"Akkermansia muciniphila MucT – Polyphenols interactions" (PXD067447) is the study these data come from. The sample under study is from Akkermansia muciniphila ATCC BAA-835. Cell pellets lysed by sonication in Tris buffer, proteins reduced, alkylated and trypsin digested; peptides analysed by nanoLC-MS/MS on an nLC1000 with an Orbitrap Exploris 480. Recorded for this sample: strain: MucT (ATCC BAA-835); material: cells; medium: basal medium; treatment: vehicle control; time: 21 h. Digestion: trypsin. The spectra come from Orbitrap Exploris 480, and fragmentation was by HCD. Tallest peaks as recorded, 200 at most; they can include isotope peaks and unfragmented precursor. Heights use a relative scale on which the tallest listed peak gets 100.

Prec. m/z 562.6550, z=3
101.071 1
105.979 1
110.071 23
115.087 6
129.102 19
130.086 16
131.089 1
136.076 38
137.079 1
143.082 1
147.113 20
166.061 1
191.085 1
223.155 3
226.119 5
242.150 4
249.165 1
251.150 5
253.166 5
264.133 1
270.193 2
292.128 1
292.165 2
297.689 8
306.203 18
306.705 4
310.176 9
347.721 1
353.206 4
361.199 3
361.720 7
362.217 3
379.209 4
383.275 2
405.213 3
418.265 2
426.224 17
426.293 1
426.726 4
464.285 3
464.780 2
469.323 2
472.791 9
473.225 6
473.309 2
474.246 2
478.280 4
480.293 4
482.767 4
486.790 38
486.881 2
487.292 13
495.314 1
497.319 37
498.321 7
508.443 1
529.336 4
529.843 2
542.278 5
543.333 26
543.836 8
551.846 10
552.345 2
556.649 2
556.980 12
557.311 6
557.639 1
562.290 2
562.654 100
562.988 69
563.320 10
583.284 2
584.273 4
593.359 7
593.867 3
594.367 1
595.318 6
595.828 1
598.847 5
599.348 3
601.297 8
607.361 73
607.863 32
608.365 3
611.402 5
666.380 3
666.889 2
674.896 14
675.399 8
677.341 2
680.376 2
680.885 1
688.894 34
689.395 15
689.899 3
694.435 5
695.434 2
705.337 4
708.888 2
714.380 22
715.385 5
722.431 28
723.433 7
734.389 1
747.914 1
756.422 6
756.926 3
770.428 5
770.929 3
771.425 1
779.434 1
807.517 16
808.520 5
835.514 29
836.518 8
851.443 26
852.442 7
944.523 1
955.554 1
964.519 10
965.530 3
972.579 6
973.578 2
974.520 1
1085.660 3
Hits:
1. LRLNPQIHLQYYK (almost certain, 99%)
Mass error: +1.1 ppm; Matched intensity: 86%; Cleavages seen: 11 of 12; Protein: Small ribosomal subunit protein bS6 (rpsF, B2UL25); Organism: Akkermansia muciniphila; Order not shown by the fragments: L1-R2
Peak assignments:
ion	m/z
Imm-Q	101.071
Imm-H	110.071
y_1-18	129.102
y_1-17	130.086
y_1-17+i	131.089
Imm-Y	136.076
Imm-Y+i	137.079
y_1	147.113
internal IH-28	223.155
internal PQ	226.119
internal QI	242.150
b_4^2	249.165
internal IH	251.150
b_2-17	253.166
internal QY-28	264.133
b_2	270.193
internal QY	292.128
y_2-18	292.165
b_5^2	297.689
y_2	310.176
b_6-17^2	353.206
b_6^2	361.720
internal QIH	379.209
b_3	383.275
internal LQY	405.213
b_7^2	418.265
y_6^2	426.224
y_6^2+i	426.726
a_4	469.323
y_7-17^2	474.246
b_8-17^2	478.280
b_4-17	480.293
y_7^2	482.767
b_8^2	486.790
b_8^2+i	487.292
b_4	497.319
b_4+i	498.321
b_9^2	543.333
b_9^2+i	543.836
precursor-18^3	556.649
precursor-17^3	556.980
precursor-17^3+i	557.311
precursor^3	562.654
precursor^3+i	562.988
precursor^3+2i	563.320
y_4-18	583.284
y_4-17	584.273
y_9^2	595.318
b_10-17^2	598.847
b_10-17^2+i	599.348
y_4	601.297
b_10^2	607.361
b_10^2+i	607.863
b_10^2+2i	608.365
b_11-17^2	680.376
b_11^2	688.894
b_11^2+i	689.395
b_11^2+2i	689.899
a_6	694.435
a_6+i	695.434
y_11^2	708.888
y_5	714.380
y_5+i	715.385
b_6	722.431
b_6+i	723.433
b_12^2	770.428
b_12^2+i	770.929
b_12^2+2i	771.425
a_7	807.517
a_7+i	808.520
b_7	835.514
b_7+i	836.518
y_6	851.443
y_6+i	852.442
b_8-17	955.554
y_7	964.519
y_7+i	965.530
b_8	972.579
b_8+i	973.578
b_9	1085.660